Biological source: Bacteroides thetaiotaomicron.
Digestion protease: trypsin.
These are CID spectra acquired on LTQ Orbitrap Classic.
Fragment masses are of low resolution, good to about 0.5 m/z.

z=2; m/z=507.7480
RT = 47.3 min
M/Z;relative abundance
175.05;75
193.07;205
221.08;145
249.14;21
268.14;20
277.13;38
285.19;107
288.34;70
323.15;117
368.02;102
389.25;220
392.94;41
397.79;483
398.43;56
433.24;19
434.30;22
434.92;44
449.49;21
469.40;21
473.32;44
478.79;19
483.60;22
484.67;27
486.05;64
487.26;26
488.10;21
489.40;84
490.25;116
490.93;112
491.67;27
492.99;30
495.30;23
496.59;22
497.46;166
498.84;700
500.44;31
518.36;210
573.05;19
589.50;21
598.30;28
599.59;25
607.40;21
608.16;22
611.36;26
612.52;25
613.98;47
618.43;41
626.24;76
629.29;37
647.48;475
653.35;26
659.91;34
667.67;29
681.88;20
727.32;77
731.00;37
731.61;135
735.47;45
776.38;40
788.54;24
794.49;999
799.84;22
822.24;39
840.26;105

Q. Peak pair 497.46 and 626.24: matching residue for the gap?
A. Delta = 128.78; match: glutamate (E) (residue mass 129.04).

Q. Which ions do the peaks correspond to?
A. 175.05 y1+ | 193.07 a2+ | 221.08 b2+ | 288.34 y2+ | 368.02 b3+ | 389.25 y3+ | 397.79 y6++ | 497.46 b4+ | 498.84 precursor-H2O++ | 518.36 y4+ | 608.16 b5-H2O+ | 626.24 b5+ | 629.29 y5-H2O+ | 647.48 y5+ | 727.32 b6+ | 776.38 y6-H2O+ | 794.49 y6+ | 840.26 b7+

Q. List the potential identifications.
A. GYFEETLR [0.99]

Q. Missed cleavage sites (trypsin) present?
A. None.